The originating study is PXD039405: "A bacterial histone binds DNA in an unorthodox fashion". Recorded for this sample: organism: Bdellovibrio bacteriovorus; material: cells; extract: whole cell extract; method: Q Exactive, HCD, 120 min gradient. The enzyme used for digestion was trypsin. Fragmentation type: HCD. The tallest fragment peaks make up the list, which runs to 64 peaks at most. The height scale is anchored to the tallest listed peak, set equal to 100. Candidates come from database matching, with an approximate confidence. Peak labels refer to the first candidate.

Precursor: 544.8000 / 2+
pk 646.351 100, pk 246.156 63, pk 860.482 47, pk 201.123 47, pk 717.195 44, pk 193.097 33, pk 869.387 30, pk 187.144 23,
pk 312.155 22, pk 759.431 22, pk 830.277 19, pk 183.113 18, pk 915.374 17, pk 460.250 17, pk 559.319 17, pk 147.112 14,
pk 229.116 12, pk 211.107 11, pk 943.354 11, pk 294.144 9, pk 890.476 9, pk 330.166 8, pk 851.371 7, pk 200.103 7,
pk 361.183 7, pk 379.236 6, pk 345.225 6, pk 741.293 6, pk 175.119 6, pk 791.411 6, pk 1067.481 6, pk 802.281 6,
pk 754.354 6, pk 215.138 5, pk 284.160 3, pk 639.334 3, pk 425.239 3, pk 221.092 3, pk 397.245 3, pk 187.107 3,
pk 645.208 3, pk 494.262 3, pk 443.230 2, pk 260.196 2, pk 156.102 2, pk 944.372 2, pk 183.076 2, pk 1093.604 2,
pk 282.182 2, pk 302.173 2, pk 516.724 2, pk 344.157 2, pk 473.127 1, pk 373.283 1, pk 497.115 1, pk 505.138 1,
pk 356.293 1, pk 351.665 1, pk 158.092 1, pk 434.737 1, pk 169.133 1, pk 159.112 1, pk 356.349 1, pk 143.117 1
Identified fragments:
* 158.092 = y1-NH3
* 159.112 = internal SV-CO
* 175.119 = y1
* 187.107 = internal SV
* 187.144 = internal TI-CO
* 201.123 = a2
* 211.107 = b2-H2O
* 215.138 = internal TI
* 229.116 = b2
* 246.156 = y2
* 302.173 = a3
* 312.155 = b3-H2O
* 330.166 = b3
* 344.157 = y3-NH3
* 361.183 = y3
* 425.239 = b4-H2O
* 460.250 = y4
* 559.319 = y5
* 646.351 = y6
* 759.431 = y7
* 860.482 = y8
Likeliest peptide: EVTISVVDAR (firm)
Formula: C46H81N13O17
Mass error: -1.7 ppm
Matched intensity: 58%
Bond coverage: 8 of 9
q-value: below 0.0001
From protein: Lipoprotein (B9G79_11555, A0A1Z3N9P6)
Location: 48-57
Observed mass: 1087.585 Da
Stretches of unproven order: E1-V2